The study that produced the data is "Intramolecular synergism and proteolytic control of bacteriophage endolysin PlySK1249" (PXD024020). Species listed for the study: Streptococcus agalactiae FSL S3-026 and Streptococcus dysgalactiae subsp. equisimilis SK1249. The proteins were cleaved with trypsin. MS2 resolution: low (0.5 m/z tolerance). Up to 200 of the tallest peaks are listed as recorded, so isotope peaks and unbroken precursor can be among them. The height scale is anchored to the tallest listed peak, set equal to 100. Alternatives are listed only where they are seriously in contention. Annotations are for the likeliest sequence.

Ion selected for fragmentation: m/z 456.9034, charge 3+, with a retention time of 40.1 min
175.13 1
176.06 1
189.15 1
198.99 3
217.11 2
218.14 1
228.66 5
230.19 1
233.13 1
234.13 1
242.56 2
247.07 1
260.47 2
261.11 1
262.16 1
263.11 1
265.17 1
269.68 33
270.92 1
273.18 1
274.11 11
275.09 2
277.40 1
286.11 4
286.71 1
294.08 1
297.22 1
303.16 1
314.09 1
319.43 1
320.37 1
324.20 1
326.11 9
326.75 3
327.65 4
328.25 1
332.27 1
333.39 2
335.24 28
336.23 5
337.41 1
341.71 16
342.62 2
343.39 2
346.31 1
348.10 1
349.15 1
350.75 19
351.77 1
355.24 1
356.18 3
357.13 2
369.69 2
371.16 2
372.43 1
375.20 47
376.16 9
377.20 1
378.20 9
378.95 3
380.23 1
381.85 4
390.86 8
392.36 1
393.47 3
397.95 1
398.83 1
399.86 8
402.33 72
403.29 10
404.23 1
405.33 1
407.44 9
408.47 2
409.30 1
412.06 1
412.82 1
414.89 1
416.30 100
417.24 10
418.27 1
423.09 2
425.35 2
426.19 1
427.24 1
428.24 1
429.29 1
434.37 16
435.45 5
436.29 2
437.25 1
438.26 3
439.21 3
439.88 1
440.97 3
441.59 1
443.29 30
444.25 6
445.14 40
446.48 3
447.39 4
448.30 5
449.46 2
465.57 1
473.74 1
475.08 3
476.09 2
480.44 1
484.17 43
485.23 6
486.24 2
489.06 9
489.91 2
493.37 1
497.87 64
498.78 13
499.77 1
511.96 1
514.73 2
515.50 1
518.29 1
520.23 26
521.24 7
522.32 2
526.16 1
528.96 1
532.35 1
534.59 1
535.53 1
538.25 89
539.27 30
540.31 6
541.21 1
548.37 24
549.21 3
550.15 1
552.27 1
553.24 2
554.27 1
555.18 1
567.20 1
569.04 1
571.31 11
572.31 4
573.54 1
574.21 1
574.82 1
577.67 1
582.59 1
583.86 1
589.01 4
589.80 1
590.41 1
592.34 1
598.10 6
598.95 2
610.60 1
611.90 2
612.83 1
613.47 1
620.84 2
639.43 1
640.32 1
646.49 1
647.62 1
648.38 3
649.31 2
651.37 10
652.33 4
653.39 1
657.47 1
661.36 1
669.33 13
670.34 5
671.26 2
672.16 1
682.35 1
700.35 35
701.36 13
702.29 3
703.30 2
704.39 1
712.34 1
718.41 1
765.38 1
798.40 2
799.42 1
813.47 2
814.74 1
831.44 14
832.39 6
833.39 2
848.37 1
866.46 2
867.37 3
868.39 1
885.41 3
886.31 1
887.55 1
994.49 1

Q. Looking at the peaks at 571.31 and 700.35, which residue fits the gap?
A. Gap of 129.04 observed, consistent with residue mass 129.04 for glutamate (E).

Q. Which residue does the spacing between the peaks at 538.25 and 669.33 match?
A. Observed 131.08, residue mass 131.04, matched to methionine (M).

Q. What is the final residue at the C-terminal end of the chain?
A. Arginine [R].

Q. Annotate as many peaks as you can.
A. y2 274.11 | y3 375.20 | y4 538.25 | y4(2+) 269.68 | y5 669.33 | y5(2+) 335.24 | y6(2+) 399.86 | y7 885.41 | y7(2+) 443.29 | y11(2+) 620.84 | b4 371.16 | b5 484.17 | b6 571.31 | b7 700.35 | b7(2+) 350.75 | b8 831.44 | b8(2+) 416.30 | b9(2+) 497.87 | b10(2+) 548.37 | y4-H2O 520.23 | y5-H2O 651.37 | y7-H2O(2+) 434.37 | b7-H2O(2+) 341.71 | y3+i 376.16 | b5+i 485.23 | y4+i 539.27 | b6+i 572.31 | y5+i 670.34 | b7+i 701.36 | b8+i 832.39 | y7+i 886.31

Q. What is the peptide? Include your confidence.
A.
  KGQGISEMYTVR, near certain

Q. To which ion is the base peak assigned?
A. The ion at m/z 416.30 is b8(2+), corresponding to the first 8 residues (KGQGISEM), charge 2+.

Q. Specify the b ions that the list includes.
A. b4, b5, b6, b7, b8, b9 and b10.

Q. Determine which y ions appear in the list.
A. y2, y3, y4, y5, y6, y7 and y11.

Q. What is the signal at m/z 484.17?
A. For m/z 484.17, the assignment is b5: the first 5 residues (KGQGI), charge 1+.